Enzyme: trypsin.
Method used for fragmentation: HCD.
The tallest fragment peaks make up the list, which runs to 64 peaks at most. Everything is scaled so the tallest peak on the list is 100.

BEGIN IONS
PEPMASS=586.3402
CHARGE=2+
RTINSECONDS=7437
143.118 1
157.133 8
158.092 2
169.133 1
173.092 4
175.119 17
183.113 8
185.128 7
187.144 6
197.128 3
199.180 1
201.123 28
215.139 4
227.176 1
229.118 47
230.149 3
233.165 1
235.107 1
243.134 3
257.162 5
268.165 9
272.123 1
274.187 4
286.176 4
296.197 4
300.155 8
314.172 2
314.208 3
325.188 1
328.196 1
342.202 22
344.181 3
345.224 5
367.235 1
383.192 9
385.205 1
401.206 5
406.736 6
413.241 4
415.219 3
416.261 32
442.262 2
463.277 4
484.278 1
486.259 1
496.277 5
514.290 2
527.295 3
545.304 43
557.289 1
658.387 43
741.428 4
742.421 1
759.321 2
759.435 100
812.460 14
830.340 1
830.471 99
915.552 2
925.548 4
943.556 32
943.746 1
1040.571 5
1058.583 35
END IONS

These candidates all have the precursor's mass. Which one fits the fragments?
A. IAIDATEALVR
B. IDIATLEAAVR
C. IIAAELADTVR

B
Matches (b and y ions) = 7 for A, 14 for B and 4 for C.

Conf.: 99%
Fragment ions:
759.435	y7
830.471	y8
229.118	b2
545.304	y5
658.387	y6
1058.583	y10
943.556	y9
416.261	y4
201.123	a2
342.202	b3
175.119	y1
812.460	y8-H2O
268.165	int IAT-H2O
300.155	int DIA
157.133	int IA-CO
185.128	int IA
406.736	y8-H2O++
187.144	int TL-CO
345.224	y3
496.277	b5-H2O
257.162	y2-NH3
1040.571	y10-H2O
401.206	int DIAT
925.548	y9-H2O
286.176	int IAT
215.139	int TL
463.277	y9-H2O++
274.187	y2
413.241	b4
741.428	y7-H2O
173.092	int AT
197.128	int TL-H2O
314.208	a3
344.181	int TLE
415.219	int ATLE
243.134	int LE
527.295	y5-H2O
314.172	int LEA
514.290	b5
158.092	y1-NH3
385.205	int LEAA
328.196	y3-NH3
272.123	int EAA